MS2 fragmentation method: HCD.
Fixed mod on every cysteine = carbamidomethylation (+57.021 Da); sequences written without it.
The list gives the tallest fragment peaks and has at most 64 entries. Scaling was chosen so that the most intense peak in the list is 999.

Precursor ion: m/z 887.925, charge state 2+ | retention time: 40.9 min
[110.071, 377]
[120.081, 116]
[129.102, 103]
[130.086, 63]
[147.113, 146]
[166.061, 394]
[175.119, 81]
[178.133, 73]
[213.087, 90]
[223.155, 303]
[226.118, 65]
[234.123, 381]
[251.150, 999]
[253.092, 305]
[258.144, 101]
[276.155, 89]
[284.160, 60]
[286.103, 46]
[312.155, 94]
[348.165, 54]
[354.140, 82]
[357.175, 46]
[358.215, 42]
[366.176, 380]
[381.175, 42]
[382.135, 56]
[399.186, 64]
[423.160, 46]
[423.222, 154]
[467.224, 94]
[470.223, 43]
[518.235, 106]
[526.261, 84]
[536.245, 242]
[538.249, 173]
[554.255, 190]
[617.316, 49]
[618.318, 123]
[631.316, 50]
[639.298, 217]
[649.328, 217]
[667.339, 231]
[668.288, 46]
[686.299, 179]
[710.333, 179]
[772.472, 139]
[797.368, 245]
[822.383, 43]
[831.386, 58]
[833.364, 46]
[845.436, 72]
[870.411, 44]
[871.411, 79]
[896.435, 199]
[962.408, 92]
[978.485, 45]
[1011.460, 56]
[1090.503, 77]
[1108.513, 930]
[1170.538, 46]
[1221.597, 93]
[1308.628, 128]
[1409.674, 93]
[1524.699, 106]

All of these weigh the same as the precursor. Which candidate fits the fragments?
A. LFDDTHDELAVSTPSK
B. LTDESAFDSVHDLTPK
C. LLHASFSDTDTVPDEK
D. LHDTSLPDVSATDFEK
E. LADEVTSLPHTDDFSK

Choice D (LHDTSLPDVSATDFEK).

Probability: 99%
Peak identities: 147.113 = y1 +K, 276.155 = y2 +E, 423.222 = y3 +F, 538.249 = y4 +D, 639.298 = y5 +T, 710.333 = y6 +A, 797.368 = y7 +S, 896.435 = y8 +V, 1011.460 = y9 +D, 1108.513 = y10 +P, 1221.597 = y11 +L, 1308.628 = y12 +S, 1409.674 = y13 +T, 1524.699 = y14 +D, 831.386 = y15++ +H, 251.150 = b2 +LH, 366.176 = b3 +D, 467.224 = b4 +T, 554.255 = b5 +S, 667.339 = b6 +L, 978.485 = b9 +PDV, 129.102 = y1-H2O, 130.086 = y1-NH3, 258.144 = y2-H2O, 1090.503 = y10-H2O, 822.383 = y15-H2O++, 348.165 = b3-H2O, 536.245 = b5-H2O, 649.328 = b6-H2O, 223.155 = a2, 526.261 = a5, 213.087 = PD internal, 253.092 = HD internal, 312.155 = PDV internal, 354.140 = HDT internal, 399.186 = PDVS internal, 470.223 = PDVSA internal, 110.071 = imm H, 120.081 = imm F